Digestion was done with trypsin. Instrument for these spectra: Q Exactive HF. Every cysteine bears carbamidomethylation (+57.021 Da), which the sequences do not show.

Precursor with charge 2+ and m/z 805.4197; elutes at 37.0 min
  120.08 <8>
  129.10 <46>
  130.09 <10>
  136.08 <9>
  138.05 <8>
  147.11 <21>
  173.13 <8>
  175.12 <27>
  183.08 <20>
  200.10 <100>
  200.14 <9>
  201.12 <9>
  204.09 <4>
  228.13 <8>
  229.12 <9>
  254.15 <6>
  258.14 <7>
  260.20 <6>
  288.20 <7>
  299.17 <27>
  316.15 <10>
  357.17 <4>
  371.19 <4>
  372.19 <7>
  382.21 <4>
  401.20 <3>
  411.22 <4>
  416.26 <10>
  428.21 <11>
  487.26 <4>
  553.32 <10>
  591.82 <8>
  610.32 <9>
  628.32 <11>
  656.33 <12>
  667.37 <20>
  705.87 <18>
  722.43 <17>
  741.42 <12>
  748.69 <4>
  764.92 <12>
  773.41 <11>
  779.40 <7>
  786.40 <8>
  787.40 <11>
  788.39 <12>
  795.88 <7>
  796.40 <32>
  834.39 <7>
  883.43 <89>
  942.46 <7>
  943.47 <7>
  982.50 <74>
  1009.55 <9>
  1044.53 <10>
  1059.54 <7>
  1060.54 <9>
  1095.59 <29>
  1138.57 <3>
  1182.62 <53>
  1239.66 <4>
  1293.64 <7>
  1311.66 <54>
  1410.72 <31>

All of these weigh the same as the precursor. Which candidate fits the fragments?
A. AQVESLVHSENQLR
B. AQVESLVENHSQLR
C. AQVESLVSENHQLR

Answer: C (AQVESLVSENHQLR).

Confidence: 0.99
What each peak is: internal SL-CO (173.13); y1 (175.12); b2-NH3 (183.08); b2 (200.10); internal QV-CO (200.14); internal SL (201.12); internal QV (228.13); internal VE (229.12); y2 (288.20); b3 (299.17); internal VES (316.15); internal QVE (357.17); y3 (416.26); b4 (428.21); y4 (553.32); y10++ (591.82); b6-H2O (610.32); b6 (628.32); y11++ (656.33); y5 (667.37); y12++ (705.87); y6 (796.40); y7 (883.43); b9 (943.47); y8 (982.50); y9 (1095.59); y10 (1182.62); y11-H2O (1293.64); y11 (1311.66); y12 (1410.72)